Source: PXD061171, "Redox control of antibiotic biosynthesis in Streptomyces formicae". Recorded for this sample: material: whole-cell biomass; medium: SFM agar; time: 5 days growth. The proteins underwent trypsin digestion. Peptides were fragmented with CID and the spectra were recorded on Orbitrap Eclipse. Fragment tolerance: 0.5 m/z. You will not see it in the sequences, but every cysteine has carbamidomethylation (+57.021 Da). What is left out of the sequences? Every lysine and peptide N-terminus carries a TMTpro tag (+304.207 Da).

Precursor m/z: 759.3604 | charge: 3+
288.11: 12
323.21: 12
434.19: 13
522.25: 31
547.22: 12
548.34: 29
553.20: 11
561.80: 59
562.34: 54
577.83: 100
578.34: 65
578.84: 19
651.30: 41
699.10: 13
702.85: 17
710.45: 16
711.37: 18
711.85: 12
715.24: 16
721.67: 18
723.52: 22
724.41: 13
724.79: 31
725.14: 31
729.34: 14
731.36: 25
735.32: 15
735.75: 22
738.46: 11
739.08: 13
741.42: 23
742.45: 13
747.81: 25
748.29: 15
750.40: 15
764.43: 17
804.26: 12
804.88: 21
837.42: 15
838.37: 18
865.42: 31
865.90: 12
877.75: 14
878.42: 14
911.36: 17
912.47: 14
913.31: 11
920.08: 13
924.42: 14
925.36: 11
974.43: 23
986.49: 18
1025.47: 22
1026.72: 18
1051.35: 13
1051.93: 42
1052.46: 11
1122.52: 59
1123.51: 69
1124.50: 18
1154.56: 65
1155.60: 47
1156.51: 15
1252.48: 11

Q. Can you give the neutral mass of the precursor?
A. Result 2275.059 Da; calc: (m/z − 1.00728) × 3.

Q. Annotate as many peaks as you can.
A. y(2) at 288.11 | b(1) at 434.19 | y(4) at 522.25 | y(9)^2 at 561.80 | b(7)^2 at 577.83 | y(5) at 651.30 | b(10)-18^2 at 711.37 | b(4) at 764.43 | y(6) at 837.42 | y(14)^2 at 865.42 | b(5) at 911.36 | y(7) at 924.42 | y(8) or b(6) at 1025.47 | b(15)^2 at 1051.93 | y(9) at 1122.52 | b(7) at 1154.56 | b(7) iso1 at 1155.60

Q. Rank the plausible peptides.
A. EIGCFNEPTSWESM[Oxidation]IR
Conf.: near certain